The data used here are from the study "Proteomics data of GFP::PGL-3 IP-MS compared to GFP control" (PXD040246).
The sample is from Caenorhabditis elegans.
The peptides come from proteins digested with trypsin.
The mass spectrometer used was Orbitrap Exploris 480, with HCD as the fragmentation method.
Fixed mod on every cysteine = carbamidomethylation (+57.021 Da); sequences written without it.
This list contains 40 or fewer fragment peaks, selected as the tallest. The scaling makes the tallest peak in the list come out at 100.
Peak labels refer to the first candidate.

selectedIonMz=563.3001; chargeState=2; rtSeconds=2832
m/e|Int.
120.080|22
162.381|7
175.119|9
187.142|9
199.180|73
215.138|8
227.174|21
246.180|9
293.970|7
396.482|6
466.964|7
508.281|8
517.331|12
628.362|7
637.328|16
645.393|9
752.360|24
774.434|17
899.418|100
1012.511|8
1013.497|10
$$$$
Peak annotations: 899.42 = y7; 199.18 = a2; 752.36 = y6; 120.08 = imm. F; 227.17 = b2; 637.33 = y5; 175.12 = y1; 1012.51 = y8; 508.28 = y4
Best match: IIFDESFVR
Conf.: 99%
Mods: none
Elemental formula: C53H80N12O15
Calculated mass: 1124.5866 Da
Error: -0.9 ppm
Matched intensity: 72%
Bond coverage: 6 of 8
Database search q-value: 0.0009
Protein match: Protein arginine N-methyltransferase 7 (prmt-7, Q9XW42)
Position in protein: 246-254
Species: Caenorhabditis elegans
Precursor neutral mass: 1124.586 Da